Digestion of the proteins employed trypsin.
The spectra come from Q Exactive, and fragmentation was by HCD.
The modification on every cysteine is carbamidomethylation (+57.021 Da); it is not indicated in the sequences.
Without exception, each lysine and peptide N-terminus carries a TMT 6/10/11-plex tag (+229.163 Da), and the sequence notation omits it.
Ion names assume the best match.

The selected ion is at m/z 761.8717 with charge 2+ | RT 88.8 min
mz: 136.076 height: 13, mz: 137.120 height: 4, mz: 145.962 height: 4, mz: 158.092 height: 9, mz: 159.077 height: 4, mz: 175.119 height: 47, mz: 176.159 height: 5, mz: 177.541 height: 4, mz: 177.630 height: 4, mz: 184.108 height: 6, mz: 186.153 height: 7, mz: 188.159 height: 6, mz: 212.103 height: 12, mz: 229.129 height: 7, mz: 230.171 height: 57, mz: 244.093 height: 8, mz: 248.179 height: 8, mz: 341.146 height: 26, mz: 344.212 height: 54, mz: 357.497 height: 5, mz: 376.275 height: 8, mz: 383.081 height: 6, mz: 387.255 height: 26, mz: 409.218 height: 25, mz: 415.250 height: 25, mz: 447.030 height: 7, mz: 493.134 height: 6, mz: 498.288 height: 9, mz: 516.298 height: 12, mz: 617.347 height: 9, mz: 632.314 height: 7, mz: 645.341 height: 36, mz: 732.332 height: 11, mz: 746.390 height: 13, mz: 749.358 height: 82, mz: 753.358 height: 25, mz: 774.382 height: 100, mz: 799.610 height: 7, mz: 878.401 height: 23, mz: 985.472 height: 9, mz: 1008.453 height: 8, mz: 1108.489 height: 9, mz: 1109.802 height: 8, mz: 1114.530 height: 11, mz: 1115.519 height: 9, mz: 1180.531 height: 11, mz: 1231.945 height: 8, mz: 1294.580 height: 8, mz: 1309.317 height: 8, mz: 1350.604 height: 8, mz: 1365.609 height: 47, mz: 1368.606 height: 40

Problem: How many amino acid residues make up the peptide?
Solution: The peptide has 11 residues.

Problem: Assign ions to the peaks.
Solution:
y1: 175.119
y3: 409.218
y6: 749.358
y7: 878.401
y9: 1108.489
b1: 344.212
b2: 415.250
b3: 516.298
b4: 645.341
b5: 774.382
b7: 985.472
b8: 1114.530
y1-NH3: 158.092
y2-NH3: 229.129
y6-NH3: 732.332
b3-H2O: 498.288
a2: 387.255
a4: 617.347
a5: 746.390
p-NH3(2+): 753.358
int. PN-CO: 184.108
int. PN: 212.103
int. NE: 244.093
int. EPN: 341.146
imm. Y: 136.076
tag ion: 230.171

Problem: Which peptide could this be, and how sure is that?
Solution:
- NATEEPNEYAR | 0.99